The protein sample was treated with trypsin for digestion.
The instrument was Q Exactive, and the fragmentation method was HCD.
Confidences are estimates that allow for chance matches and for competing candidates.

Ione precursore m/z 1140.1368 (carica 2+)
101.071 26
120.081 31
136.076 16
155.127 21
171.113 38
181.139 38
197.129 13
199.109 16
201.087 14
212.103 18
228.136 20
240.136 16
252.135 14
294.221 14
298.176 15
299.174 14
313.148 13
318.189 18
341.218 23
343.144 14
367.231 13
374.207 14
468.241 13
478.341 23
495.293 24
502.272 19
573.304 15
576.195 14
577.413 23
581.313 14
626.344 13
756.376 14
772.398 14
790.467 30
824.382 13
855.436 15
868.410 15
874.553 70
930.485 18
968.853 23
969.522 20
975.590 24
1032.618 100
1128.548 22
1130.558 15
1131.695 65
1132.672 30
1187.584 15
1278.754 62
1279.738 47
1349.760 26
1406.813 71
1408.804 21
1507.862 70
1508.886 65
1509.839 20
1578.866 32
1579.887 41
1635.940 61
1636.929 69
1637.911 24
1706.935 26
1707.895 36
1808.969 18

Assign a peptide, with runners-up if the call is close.
AVIGMTAGATGAFVGTPAEVALIR(+6.02)
How sure: 99%

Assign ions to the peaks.
y1 at 181.14, y2 at 294.22, y4 at 478.34, y5 at 577.41, y8 at 874.55, y9 at 975.59, y10 at 1032.62, y11 at 1131.70, y12 at 1278.75, y14 at 1406.81, y15 at 1507.86, y16 at 1578.87, y17 at 1635.94, y18 at 1706.94, b2 at 171.11, b4 at 341.22, b6 at 573.30, b9 at 772.40, b11 at 930.49, b7-H2O at 626.34, b10-H2O at 855.44, b13-H2O at 1130.56, int(TP) at 199.11, int(AE) at 201.09, immonium F at 120.08, y17 isotope at 1636.93